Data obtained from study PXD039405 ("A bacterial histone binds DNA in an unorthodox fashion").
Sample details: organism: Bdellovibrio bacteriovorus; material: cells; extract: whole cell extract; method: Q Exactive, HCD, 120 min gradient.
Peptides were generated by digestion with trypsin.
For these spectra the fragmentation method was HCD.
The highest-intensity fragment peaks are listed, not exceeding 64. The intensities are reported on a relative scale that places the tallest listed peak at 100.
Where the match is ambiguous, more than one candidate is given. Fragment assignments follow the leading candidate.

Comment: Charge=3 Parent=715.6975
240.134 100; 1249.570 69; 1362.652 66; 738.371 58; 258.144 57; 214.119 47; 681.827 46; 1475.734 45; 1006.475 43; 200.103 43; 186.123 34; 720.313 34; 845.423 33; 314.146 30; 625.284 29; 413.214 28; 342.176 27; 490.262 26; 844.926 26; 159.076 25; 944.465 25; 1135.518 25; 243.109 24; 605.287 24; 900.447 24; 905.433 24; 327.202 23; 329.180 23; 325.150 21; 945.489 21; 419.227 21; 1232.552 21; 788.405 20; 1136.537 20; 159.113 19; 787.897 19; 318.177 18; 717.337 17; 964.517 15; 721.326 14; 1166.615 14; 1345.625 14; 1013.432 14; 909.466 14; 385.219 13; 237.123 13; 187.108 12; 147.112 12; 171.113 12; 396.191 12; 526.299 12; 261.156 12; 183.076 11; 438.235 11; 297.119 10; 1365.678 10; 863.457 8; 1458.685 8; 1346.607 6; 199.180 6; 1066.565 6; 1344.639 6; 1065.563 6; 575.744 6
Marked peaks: y1 +K = 147.112, y2 +N = 261.156, y3 +G = 318.177, y4 +T = 419.227, y5 +A = 490.262, y6 +D = 605.287, y7 +D = 720.313, y8 +K(cam) = 905.433, y9 +T = 1006.475, y10 +E = 1135.518, y11 +N = 1249.570, y11^2 = 625.284, y12 +L = 1362.652, y12^2 = 681.827, y13 +I = 1475.734, y13^2 = 738.371, y14^2 +V = 787.897, y15^2 +N = 844.926, y17^2 +AQ = 944.465, b2 +AS = 159.076, b3 +V = 258.144, b4 +A = 329.180, y5-NH3^2 = 237.123, y11-NH3 = 1232.552, y12-H2O = 1344.639, y12-NH3 = 1345.625, y13-NH3 = 1458.685, y16-NH3^2 = 900.447, b3-H2O = 240.134, internal SV-CO = 159.113, internal VA = 171.113, internal NV-CO = 186.123, internal SV = 187.108, internal AQ = 200.103, internal NV = 214.119, internal QN = 243.109, internal AQN = 314.146, internal NVI = 327.202, internal QNV = 342.176, internal VAQN = 413.214, y14^2 M+1 = 788.405, y15^2 M+1 = 845.423
Match: ASVAQNVILNETK(cam)DDATGNK (90%)
Calculated monoisotopic mass: 2144.0709 Da; Share of listed intensity explained: 82%; Cleavages seen: 18 of 19; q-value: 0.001; Protein's organism: Bdellovibrio bacteriovorus; Measured neutral mass: 2144.071 Da; Order not shown by the fragments: A1-S2